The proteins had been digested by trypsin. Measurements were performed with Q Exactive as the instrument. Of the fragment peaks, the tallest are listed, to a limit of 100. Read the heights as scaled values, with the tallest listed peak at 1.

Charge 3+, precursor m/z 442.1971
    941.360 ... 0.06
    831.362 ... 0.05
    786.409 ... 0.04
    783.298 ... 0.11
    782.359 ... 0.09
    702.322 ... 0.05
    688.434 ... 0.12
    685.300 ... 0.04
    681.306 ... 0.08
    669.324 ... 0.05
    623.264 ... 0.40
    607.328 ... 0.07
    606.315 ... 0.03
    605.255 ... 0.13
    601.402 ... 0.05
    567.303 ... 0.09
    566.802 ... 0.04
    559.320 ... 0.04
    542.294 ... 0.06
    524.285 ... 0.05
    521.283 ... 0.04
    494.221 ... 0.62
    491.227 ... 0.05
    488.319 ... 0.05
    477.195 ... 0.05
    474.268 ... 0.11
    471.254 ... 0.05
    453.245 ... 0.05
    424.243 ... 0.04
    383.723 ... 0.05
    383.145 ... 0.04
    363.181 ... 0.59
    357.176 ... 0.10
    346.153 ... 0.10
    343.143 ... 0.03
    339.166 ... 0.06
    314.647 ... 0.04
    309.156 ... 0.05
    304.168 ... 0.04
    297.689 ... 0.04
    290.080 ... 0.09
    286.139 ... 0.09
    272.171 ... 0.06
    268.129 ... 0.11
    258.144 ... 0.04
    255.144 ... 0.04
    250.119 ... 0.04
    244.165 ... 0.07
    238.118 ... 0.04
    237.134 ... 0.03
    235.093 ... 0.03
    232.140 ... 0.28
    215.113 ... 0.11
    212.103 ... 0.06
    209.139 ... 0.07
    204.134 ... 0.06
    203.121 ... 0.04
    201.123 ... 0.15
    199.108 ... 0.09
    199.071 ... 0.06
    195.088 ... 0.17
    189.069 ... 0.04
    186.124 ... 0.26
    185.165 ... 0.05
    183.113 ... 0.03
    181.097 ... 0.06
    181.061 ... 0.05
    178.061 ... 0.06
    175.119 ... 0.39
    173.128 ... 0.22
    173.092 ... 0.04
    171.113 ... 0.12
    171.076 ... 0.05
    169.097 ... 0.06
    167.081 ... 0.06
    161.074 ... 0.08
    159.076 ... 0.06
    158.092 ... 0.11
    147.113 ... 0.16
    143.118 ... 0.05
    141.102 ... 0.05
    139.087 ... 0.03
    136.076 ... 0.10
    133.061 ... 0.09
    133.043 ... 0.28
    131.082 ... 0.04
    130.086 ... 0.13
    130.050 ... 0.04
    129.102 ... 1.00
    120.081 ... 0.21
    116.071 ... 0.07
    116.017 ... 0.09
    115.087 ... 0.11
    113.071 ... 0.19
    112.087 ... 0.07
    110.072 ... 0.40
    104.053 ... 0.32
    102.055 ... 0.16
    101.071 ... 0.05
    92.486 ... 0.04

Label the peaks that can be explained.
175.12 y1
232.14 y2
363.18 y3
494.22 y4
623.26 y5
783.30 y6
941.36 y8
186.12 b2
471.25 b5
542.29 b6
702.32 b7
831.36 b8
158.09 y1-NH3
215.11 y2-NH3
346.15 y3-NH3
477.20 y4-NH3
605.26 y5-H2O
383.15 y6-H2O²⁺
169.10 b2-NH3
453.25 b5-H2O
524.29 b6-H2O
685.30 b7-NH3
268.13 internal-PTS-H2O
286.14 internal-PTS
357.18 internal-PTSA
102.06 imm(E)
104.05 imm(M)
112.09 imm(R-NH3)
133.04 imm(C(cam))

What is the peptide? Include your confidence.
GKPTSAC[Carbamidomethyl]EMMGR
ID confidence: 0.98

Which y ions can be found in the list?
y1, y2, y3, y4, y5, y6 and y8.

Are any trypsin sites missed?
No missed cleavages.

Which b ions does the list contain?
b2, b5, b6, b7 and b8.